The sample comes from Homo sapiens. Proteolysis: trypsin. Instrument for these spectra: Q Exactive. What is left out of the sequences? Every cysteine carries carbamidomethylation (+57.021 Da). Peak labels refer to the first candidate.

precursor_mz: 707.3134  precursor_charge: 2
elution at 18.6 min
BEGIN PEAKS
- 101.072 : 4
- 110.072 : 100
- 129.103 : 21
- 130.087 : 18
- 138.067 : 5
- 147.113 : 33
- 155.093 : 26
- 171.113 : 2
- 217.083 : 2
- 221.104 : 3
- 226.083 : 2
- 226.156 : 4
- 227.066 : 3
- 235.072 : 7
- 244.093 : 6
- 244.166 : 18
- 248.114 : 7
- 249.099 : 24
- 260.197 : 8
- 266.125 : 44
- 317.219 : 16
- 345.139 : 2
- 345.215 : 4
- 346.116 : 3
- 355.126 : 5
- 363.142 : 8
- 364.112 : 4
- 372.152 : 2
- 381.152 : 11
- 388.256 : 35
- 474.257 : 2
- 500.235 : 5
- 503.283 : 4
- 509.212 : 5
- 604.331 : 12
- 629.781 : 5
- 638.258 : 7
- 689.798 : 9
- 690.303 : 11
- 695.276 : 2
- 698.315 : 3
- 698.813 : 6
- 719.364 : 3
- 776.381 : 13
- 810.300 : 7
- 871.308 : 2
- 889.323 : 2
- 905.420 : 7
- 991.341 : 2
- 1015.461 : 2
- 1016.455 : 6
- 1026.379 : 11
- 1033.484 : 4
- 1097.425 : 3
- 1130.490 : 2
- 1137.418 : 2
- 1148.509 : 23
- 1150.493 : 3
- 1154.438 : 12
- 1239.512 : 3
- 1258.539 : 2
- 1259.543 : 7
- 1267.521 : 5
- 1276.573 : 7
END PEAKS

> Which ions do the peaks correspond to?
147.113 → y1 +K
260.197 → y2 +L
317.219 → y3 +G
388.256 → y4 +A
503.283 → y5 +D
604.331 → y6 +T
719.364 → y7 +D
776.381 → y8 +G
905.420 → y9 +E
1033.484 → y10 +Q
1148.509 → y11 +D
1276.573 → y12 +Q
266.125 → b2 +HQ
381.152 → b3 +D
509.212 → b4 +Q
638.258 → b5 +E
695.276 → b6 +G
810.300 → b7 +D
1026.379 → b9 +TD
1097.425 → b10 +A
1154.438 → b11 +G
1267.521 → b12 +L
129.103 → y1-H2O
130.087 → y1-NH3
1016.455 → y10-NH3
1130.490 → y11-H2O
1259.543 → y12-NH3
629.781 → y12-H2O 2+
248.114 → b2-H2O
249.099 → b2-NH3
363.142 → b3-H2O
1137.418 → b11-NH3
698.315 → prec-H2O 2+
171.113 → internal GL
217.083 → internal DT
244.093 → internal QD
345.139 → internal TDAG
372.152 → internal QDQ
101.072 → Q immonium
110.072 → H immonium

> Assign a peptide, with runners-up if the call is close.
HQDQEGDTDAGLK, 99%

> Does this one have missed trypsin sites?
Zero.

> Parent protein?
Microtubule-associated protein tau (MAPT, P10636), residues 32 to 44.

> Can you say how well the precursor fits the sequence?
Using the theoretical m/z of 707.3157, one obtains an error of -3.2 ppm.